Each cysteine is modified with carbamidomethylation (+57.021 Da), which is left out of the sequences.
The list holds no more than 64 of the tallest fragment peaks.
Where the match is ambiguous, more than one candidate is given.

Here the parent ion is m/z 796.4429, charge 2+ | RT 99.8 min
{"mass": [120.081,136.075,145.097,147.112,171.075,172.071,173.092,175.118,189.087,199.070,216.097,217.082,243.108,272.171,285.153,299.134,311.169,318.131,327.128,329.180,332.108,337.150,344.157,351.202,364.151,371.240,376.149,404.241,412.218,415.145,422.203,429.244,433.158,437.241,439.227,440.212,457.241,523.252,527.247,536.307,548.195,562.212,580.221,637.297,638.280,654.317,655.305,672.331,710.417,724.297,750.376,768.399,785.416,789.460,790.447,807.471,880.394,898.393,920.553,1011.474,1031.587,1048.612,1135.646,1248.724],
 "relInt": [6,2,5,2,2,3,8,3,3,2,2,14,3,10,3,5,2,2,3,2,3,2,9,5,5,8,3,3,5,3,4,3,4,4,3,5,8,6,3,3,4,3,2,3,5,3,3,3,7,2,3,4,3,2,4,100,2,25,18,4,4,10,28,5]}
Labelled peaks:
175.118	y1
272.171	y2
371.240	y3
710.417	y6
807.471	y7
404.241	y7^2+
920.553	y8
1048.612	y9
1135.646	y10
1248.724	y11
173.092	b2
344.157	b4
457.241	b5
672.331	b7
785.416	b8
789.460	y7-18
790.447	y7-17
1031.587	y9-17
327.128	b4-17
439.227	b5-18
440.212	b5-17
527.247	b6-17
654.317	b7-18
655.305	b7-17
145.097	a2
429.244	a5
172.071	int GN
216.097	int SQ
243.108	int AGN
285.153	int GNL
311.169	int LSQ-18
329.180	int LSQ
437.241	int PPLE
536.307	int PPLEV
Putative peptide: TAGNLSQLPPLEVPR
Certainty: 0.99
Mods: none | Mass error: -1.1 ppm | Cleavages seen: 10 of 14 | Observed mass: 1590.871 Da | Residues whose order the peaks leave open: T1-A2, G3-N4, P10-E12

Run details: Source species: Glycine max. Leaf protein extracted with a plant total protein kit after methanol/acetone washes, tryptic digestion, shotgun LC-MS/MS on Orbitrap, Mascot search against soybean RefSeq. Recorded for this sample: material: leaf; setting: growth chamber, vermiculite; time: 28 days after planting. The digesting enzyme was trypsin. For these measurements the instrument was Q Exactive HF.